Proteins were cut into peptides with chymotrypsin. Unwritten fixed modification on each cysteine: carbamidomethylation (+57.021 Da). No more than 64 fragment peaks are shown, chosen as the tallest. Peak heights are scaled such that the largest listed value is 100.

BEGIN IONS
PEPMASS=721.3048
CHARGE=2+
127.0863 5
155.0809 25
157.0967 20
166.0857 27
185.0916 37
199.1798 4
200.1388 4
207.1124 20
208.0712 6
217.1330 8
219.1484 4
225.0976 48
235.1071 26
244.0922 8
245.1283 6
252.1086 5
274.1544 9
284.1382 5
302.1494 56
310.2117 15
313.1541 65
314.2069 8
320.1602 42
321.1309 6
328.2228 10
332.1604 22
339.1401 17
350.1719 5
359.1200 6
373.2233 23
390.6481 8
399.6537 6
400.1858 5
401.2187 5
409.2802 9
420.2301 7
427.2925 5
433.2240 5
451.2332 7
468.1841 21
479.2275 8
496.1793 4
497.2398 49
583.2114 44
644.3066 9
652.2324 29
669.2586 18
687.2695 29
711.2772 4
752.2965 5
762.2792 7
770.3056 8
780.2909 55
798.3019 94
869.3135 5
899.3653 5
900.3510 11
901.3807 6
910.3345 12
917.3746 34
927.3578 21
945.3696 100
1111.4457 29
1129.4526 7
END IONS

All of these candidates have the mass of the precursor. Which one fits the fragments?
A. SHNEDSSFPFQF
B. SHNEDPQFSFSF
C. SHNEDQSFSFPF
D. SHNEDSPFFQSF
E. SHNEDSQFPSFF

(E)
b and y ions matched to peaks: 5 for A, 6 for B, 11 for C, 5 for D and 13 for E.

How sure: firm
Marked peaks: internal PS-CO (157.0967), y1 (166.0857), internal PS (185.0916), internal SF-CO (207.1124), internal FP-CO (217.1330), b2 (225.0976), internal SF (235.1071), internal NE (244.0922), internal FP (245.1283), internal HN (252.1086), y2 (313.1541), b3-H2O (321.1309), internal FPS (332.1604), b3 (339.1401), internal NED (359.1200), b7-H2O²⁺ (390.6481), b7²⁺ (399.6537), y3 (400.1858), b4 (468.1841), y4-H2O (479.2275), internal HNED (496.1793), y4 (497.2398), b5 (583.2114), y5 (644.3066), b6-H2O (652.2324), a7 (770.3056), b7-H2O (780.2909), b7 (798.3019), a8 (917.3746), b8-H2O (927.3578), b8 (945.3696), b10-H2O (1111.4457), b10 (1129.4526)